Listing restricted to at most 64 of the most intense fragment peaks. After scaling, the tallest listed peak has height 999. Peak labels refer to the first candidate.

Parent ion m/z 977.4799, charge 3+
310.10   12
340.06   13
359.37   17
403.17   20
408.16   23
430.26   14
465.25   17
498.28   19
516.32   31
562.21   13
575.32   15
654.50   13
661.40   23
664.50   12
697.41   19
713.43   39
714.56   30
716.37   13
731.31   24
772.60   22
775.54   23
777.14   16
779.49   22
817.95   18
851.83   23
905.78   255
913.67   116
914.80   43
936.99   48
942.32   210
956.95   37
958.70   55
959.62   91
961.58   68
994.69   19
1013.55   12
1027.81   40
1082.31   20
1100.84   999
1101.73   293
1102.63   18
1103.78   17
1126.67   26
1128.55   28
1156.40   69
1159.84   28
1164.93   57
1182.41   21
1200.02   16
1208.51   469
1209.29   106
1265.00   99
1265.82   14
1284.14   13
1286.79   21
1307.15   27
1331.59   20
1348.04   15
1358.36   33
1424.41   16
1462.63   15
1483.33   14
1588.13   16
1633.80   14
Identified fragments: 1126.67 -> y11, 1100.84 -> y21++, 1208.51 -> y23++, 1265.00 -> y24++, 905.78 -> y25+++, 516.32 -> b4, 731.31 -> b6, 942.32 -> b8, 1286.79 -> b24++, 713.43 -> b6-H2O
Rank 1: SEWISQPNFSVVTIESHNSVSAGDALR 0.90
Mods: none
Molecular formula: C127H196N36O44
Calculated monoisotopic mass: 2929.4206 Da
Backbone bonds with an ion: 7 of 26
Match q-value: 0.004
Source protein: Uncharacterized protein (D5086_009961, A0ACC4C8S1)
Neutral mass: 2929.418 Da
Order not shown by the fragments: S1-E2, S5-Q6, P7-N8, F9-S16, H17-D24, A25-R27

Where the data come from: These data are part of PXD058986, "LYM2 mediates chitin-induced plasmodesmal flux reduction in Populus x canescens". Sample species: Populus tremula x Populus alba. Recorded for this sample: strain: INRA 717-1B4; material: leaf; extract: chitin bead affinity pull-down, SDS-PAGE gel slice in-gel tryptic digest. The enzyme used for digestion was trypsin. Instrument of acquisition: LTQ Orbitrap Velos. The fragment scans are low resolution (about ±0.5 m/z).